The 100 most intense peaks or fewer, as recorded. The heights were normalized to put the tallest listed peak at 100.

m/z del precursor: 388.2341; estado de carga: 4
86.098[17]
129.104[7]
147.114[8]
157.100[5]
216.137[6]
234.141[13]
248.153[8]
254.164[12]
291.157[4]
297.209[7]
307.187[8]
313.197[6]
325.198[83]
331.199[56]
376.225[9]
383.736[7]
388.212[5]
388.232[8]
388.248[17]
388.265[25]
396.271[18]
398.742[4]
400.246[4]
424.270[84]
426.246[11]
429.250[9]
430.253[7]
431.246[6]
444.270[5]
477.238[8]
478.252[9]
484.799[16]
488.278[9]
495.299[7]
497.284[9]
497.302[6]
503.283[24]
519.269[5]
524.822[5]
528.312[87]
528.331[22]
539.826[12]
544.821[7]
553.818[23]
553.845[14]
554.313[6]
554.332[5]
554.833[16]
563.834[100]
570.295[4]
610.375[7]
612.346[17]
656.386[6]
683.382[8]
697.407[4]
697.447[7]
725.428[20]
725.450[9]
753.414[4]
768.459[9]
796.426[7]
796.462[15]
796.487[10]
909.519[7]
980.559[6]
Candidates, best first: {"RPAVASARPSILPSK": "99%"}
Modified residues: none | Formula: C68H120N22O19 | Monoisotopic mass: 1548.9100 Da | Share of listed intensity explained: 65% | Bonds covered: 11 of 14 | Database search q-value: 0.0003 | From protein: Microtubule-associated protein 4 (MAP4, P27816) | Protein positions: 755-769 | Neutral mass: 1548.907 Da | Stretches of unproven order: A7-S10
Peaks accounted for: 147.114 is y1; 234.141 is y2; 331.199 is y3; 484.799 is y9²⁺; 528.312 is y10²⁺; 563.834 is y11²⁺; 376.225 is y11³⁺; 697.407 is y14²⁺; 254.164 is b2; 325.198 is b3; 424.270 is b4; 495.299 is b5; 248.153 is b5²⁺; 497.284 is b10²⁺; 553.818 is b11²⁺; 610.375 is b12²⁺; 129.104 is y1-H2O; 216.137 is y2-H2O; 157.100 is y3-H2O²⁺; 554.833 is y11-H2O²⁺; 307.187 is b3-H2O; 488.278 is b10-H2O²⁺; 544.821 is b11-H2O²⁺; 297.209 is a3; 396.271 is a4; 383.736 is p-H2O⁴⁺; 388.232 is p⁴⁺; 86.098 is Imm-L/I

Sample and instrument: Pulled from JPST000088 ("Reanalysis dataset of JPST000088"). Taxon: Homo sapiens. Proteins were proteolysed with trypsin. What were the spectra measured on? TripleTOF 5600.